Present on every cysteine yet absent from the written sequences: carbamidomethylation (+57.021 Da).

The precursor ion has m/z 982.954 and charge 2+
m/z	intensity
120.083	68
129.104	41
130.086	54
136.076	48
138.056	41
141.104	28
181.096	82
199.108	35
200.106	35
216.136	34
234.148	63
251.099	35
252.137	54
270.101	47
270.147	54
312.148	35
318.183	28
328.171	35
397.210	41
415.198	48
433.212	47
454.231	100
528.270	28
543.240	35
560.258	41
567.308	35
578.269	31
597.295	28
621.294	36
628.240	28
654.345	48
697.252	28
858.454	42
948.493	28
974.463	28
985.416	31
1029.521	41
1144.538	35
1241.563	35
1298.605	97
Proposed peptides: {"APTFSYGPDGNGFSLGYSK": "99%"}
Modified residues: none | Elemental formula: C90H125N21O29 | Intensity explained: 60% | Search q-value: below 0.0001 | Protein's organism: Oryctolagus cuniculus
Peaks accounted for: 234.148 -> y2 | 397.210 -> y3 | 454.231 -> y4 | 567.308 -> y5 | 654.345 -> y6 | 1144.538 -> y11 | 1241.563 -> y12 | 621.294 -> y12^2 | 1298.605 -> y13 | 270.147 -> b3 | 129.104 -> y1-18 | 130.086 -> y1-17 | 216.136 -> y2-18 | 252.137 -> b3-18 | 141.104 -> a2 | 181.096 -> int. PT-18 | 199.108 -> int. PT | 433.212 -> int. PTFS | 120.083 -> imm F | 136.076 -> imm Y

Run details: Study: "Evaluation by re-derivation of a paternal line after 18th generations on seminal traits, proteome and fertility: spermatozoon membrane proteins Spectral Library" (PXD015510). Sampled organism(s): Oryctolagus cuniculus cuniculus. Experimental condition: strain: paternal line R; material: spermatozoa. Protease used: trypsin. For these measurements the instrument was TripleTOF 5600.